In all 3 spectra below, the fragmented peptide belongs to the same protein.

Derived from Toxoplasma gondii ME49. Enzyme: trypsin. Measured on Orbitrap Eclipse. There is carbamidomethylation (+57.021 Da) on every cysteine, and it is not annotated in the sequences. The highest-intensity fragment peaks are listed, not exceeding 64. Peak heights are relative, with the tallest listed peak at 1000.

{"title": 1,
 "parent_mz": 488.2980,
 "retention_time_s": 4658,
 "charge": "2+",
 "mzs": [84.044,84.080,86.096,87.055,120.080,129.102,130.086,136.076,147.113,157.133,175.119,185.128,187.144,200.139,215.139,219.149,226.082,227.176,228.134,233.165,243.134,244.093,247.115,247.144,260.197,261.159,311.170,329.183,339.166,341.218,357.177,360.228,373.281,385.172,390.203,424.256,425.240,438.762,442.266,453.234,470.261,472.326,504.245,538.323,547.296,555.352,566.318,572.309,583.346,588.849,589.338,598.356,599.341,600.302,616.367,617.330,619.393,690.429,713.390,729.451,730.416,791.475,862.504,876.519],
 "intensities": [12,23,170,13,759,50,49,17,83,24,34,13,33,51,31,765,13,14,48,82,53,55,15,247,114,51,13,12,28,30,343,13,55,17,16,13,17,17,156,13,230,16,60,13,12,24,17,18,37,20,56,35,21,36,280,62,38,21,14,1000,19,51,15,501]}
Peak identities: y1+ +K at 147.113, y2+ +I at 260.197, y3+ +I at 373.281, y5+ +EN at 616.367, y6+ +L at 729.451, y7+ +F at 876.519, y7++ at 438.762, b2+ +VF at 247.144, b3+ +L at 360.228, y1-H2O+ at 129.102, y1-NH3+ at 130.086, y5-H2O+ at 598.356, y5-NH3+ at 599.341, a2+ at 219.149, internal NI-CO at 200.139, internal LE-CO at 215.139, internal EN-H2O at 226.082, internal II at 227.176, internal NI at 228.134, internal FL-CO at 233.165, internal LE at 243.134, internal EN at 244.093, internal FL at 261.159, internal LEN-H2O at 339.166, internal NII at 341.218, internal LEN at 357.177, internal FLE at 390.203, internal LENI at 470.261, internal FLEN at 504.245, Imm-E-H2O at 84.044, Imm-K-NH3 at 84.080, Imm-L/I at 86.096, Imm-N at 87.055, Imm-F at 120.080
Peptide: VFLENIIK 99%

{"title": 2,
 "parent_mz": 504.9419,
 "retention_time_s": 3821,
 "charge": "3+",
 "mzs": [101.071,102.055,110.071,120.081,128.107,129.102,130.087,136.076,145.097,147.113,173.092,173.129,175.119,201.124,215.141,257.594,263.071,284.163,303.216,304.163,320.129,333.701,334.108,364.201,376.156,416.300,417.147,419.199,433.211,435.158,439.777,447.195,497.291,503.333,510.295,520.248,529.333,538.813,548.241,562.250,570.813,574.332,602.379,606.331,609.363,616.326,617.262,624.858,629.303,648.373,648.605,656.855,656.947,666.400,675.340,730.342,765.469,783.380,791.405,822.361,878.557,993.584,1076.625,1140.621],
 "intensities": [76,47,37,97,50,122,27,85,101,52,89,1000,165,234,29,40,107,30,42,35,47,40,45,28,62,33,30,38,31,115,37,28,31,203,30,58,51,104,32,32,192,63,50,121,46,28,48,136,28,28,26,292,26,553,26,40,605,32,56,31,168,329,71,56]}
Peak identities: y1+ +R at 175.119, y2+ +K at 303.216, y3+ +L at 416.300, y4+ +S at 503.333, y5+ +Y at 666.400, y5++ at 333.701, y6+ +V at 765.469, y7+ +I at 878.557, y7++ at 439.777, y8+ +D at 993.584, y8++ at 497.291, y9+ +M[Oxidation] at 1140.621, y9++ at 570.813, y10++ +A at 606.331, y11++ +T at 656.855, b2+ +TV at 201.124, b5+ +TAM[Oxidation] at 520.248, y9-CH4SO+ at 1076.625, y9-CH4SO++ at 538.813, y10-CH4SO++ at 574.332, y11-CH4SO++ at 624.858, b3-H2O+ at 284.163, b6-H2O+ at 617.262, b7-H2O+ at 730.342, a2+ at 173.129, internal TA-CO at 145.097, internal TA at 173.092, internal M[Oxidation]D at 263.071, internal TAM[Oxidation] at 320.129, internal AM[Oxidation]D at 334.108, internal M[Oxidation]DI at 376.156, internal VTAM[Oxidation] at 419.199, internal TAM[Oxidation]D at 435.158, internal AM[Oxidation]DI at 447.195, Imm-Y at 136.076
Peptide: TVTAM[Oxidation]DIVYSLKR 99%

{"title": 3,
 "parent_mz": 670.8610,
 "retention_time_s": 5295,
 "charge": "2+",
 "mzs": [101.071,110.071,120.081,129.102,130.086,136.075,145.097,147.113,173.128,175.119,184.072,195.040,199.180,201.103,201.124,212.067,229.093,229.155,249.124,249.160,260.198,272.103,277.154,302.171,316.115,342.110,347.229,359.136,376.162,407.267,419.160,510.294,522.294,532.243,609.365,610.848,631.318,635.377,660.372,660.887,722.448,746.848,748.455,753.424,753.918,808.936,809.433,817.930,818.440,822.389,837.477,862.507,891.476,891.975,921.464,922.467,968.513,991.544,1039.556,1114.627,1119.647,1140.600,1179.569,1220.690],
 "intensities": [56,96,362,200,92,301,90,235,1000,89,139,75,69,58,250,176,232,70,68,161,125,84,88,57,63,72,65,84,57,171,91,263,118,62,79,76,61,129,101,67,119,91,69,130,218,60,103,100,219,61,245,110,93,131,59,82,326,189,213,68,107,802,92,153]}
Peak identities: y1+ +K at 147.113, y2+ +L at 260.198, y3+ +S at 347.229, y4+ +Y at 510.294, y5+ +V at 609.365, y6+ +I at 722.448, y7+ +D at 837.477, y8+ +M at 968.513, y9+ +A at 1039.556, y10+ +T at 1140.600, b2+ +TV at 201.124, b3+ +T at 302.171, y1-H2O+ at 129.102, y1-NH3+ at 130.086, a2+ at 173.128, internal TAMD at 419.160, Imm-Y at 136.075
Peptide: TVTAMDIVYSLK 99%

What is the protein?
Histone H4 (TGME49_239260, A0A125YHU4).

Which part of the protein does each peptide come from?
VFLENIIK (61-68), TVTAMDIVYSLK (81-92), TVTAMDIVYSLKR (81-93).

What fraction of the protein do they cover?
20% coverage, from 21 of 103 residues.